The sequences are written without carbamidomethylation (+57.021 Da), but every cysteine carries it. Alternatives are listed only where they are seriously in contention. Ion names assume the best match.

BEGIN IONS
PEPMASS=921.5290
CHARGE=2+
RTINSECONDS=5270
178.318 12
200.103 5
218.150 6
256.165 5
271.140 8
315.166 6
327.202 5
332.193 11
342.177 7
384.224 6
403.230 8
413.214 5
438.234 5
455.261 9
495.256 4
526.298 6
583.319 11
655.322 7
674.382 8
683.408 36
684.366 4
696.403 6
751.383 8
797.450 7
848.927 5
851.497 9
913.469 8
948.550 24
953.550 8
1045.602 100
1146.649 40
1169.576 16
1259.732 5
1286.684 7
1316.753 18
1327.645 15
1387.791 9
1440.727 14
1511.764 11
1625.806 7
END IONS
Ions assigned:
- 683.408: y7
- 851.497: y9
- 948.550: y10
- 1045.602: y11
- 1146.649: y12
- 1259.732: y13
- 1316.753: y14
- 1387.791: y15
- 200.103: b2
- 271.140: b3
- 342.177: b4
- 455.261: b5
- 526.298: b6
- 583.319: b7
- 696.403: b8
- 797.450: b9
- 438.234: b5-17
- 256.165: int(AAL)
- 327.202: int(AALA)
- 384.224: int(QAAL)
Suggested sequence: AQAALAGITPPPAPPVAATK (prob. 0.99)
Elemental formula: C84H140N22O24 | Explained intensity: 65% | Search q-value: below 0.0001 | Order not fixed by the main ion series: A1-Q2, P12-A13, P14-K20
Looks chimeric with: ILDQEIRDADSALANAK, charge 2, m/z 921.98; its peaks: y2 218.150, y3 332.193, y4 403.230, y7 674.382, b10 1169.576, b12 1327.645, b13 1440.727, b14 1511.764, b15 1625.806

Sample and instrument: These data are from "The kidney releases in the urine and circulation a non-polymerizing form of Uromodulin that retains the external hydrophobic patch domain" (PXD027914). Conditions of this sample: organism: Homo sapiens; method: Orbitrap Fusion Lumos, trypsin digest, EThcD. Proteins were proteolysed with trypsin. Ions fragmented via HCD.